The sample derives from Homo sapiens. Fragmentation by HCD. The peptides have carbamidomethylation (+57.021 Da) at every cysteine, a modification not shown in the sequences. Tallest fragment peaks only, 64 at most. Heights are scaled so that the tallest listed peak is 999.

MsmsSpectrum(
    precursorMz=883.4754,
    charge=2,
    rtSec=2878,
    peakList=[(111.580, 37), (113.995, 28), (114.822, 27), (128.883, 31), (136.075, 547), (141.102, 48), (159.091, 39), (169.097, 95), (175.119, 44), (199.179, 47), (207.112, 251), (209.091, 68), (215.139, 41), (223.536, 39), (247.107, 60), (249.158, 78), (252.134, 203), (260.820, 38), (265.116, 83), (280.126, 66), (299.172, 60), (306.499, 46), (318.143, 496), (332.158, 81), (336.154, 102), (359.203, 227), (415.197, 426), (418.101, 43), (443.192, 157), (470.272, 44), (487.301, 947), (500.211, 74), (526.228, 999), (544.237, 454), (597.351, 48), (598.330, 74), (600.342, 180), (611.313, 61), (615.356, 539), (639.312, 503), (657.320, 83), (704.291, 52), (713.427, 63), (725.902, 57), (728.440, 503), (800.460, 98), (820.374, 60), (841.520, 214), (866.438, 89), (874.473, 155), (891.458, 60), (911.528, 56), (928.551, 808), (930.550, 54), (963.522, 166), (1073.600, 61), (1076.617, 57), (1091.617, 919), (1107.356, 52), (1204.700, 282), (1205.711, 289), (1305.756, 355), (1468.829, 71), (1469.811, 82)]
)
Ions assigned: 487.301 y4, 615.356 y5, 728.440 y6, 841.520 y7, 928.551 y8, 1091.617 y9, 1204.700 y10, 1305.756 y11, 1468.829 y12, 470.272 y4-NH3, 597.351 y5-H2O, 598.330 y5-NH3, 911.528 y8-NH3, 1073.600 y9-H2O, 725.902 y12-H2O++, 209.091 b2-H2O, 280.126 b3-H2O, 443.192 b4-H2O, 544.237 b5-H2O, 657.320 b6-H2O, 820.374 b7-H2O, 874.473 prec-H2O++, 141.102 int(PA-CO), 169.097 int(PA), 215.139 int(TL), 247.107 int(YT-H2O), 265.116 int(YT), 318.143 int(AYT-H2O), 332.158 int(PAY), 336.154 int(AYT), 136.075 imm(Y), 1205.711 y10 M+1
Possible sequences:
  EPAYTLYSLIQPSRK - confident, 99%
Elemental formula: C81H128N20O24; Precursor error: -2.7 ppm; Organism: Homo sapiens; Order taken from the database: E1-A3, P12-K15